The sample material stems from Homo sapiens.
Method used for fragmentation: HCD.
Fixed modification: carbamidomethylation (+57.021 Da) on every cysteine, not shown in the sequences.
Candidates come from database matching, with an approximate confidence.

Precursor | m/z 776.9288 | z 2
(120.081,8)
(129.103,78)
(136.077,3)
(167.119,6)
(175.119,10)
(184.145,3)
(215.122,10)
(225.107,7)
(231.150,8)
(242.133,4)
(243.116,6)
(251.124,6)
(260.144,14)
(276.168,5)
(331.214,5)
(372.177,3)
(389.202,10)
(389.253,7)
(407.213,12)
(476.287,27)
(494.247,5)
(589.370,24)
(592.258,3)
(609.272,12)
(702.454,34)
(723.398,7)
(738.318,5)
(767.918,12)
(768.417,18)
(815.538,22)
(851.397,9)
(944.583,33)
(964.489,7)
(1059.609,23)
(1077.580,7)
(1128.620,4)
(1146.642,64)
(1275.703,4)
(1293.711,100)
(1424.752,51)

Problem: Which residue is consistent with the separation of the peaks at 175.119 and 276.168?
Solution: The spacing of 101.049 matches threonine (T), whose residue mass is 101.048.

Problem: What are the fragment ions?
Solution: 175.119 (y(1) +R) | 276.168 (y(2) +T) | 389.253 (y(3) +L) | 476.287 (y(4) +S) | 589.370 (y(5) +L) | 702.454 (y(6) +L) | 815.538 (y(7) +I) | 944.583 (y(8) +E) | 1059.609 (y(9) +D) | 1146.642 (y(10) +S) | 1293.711 (y(11) +F) | 1424.752 (y(12) +M) | 260.144 (b(2) +KM) | 407.213 (b(3) +F) | 494.247 (b(4) +S) | 609.272 (b(5) +D) | 738.318 (b(6) +E) | 851.397 (b(7) +I) | 964.489 (b(8) +L) | 1077.580 (b(9) +L) | 1275.703 (y(11)-H2O) | 242.133 (b(2)-H2O) | 243.116 (b(2)-NH3) | 389.202 (b(3)-H2O) | 767.918 (p-H2O++) | 768.417 (p-NH3++) | 120.081 (immonium F)

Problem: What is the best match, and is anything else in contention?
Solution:
#1 KMFSDEILLSLTR (confidence 0.99)

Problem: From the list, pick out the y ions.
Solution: y1, y2, y3, y4, y5, y6, y7, y8, y9, y10, y11 and y12.

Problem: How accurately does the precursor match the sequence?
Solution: The calculated m/z equals 776.9238; accordingly, the error equals +6.4 ppm.